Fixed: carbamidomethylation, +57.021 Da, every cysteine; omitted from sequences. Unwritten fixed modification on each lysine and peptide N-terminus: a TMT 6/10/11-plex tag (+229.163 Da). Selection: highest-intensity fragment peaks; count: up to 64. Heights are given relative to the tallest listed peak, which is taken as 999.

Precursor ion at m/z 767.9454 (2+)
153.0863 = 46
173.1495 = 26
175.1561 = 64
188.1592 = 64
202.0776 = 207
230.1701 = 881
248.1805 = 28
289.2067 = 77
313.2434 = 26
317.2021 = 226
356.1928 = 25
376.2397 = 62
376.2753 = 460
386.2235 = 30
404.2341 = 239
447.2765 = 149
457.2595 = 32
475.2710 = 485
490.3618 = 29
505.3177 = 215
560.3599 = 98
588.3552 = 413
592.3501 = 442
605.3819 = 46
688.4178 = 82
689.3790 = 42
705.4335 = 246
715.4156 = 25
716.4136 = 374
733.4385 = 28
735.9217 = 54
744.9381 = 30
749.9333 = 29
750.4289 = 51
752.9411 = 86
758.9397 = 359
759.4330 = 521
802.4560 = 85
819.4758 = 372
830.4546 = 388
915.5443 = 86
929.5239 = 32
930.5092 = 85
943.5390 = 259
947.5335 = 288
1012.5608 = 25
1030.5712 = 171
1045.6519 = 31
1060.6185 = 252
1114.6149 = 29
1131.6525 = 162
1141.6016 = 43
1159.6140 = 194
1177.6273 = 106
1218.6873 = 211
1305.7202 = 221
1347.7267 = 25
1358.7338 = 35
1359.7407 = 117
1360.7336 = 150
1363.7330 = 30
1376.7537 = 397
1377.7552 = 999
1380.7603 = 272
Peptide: SSALQNLSEK (confidence 0.99)
Mods: only the fixed ones
Monoisotopic mass: 1533.8768 Da
Precursor error: -0.4 ppm
Intensity explained: 71%
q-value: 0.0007
From protein: Trehalase (EU348_06020, A0A411DK96)
Order taken from the database: none
Annotated peaks:
y1 376.2753
y2 505.3177
y3 592.3501
y4 705.4335
y5 819.4758
y6 947.5335
y7 1060.6185
y8 1131.6525
y9 1218.6873
b1 317.2021
b2 404.2341
b3 475.2710
b4 588.3552
b5 716.4136
b6 830.4546
b7 943.5390
b8 1030.5712
b9 1159.6140
y5-17 802.4560
y6-18 929.5239
y6-17 930.5092
b2-18 386.2235
b3-18 457.2595
b8-18 1012.5608
b9-18 1141.6016
a1 289.2067
a2 376.2397
a3 447.2765
a4 560.3599
a5 688.4178
a7 915.5443
precursor-18^2 758.9397
precursor-17^2 759.4330
internal LQN 356.1928
tag ion 230.1701

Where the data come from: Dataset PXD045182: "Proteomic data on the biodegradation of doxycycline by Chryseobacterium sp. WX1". Organism: Chryseobacterium sp. P567. The protein sample was treated with trypsin for digestion. Acquisition details: instrument Orbitrap Exploris 480, fragmentation HCD.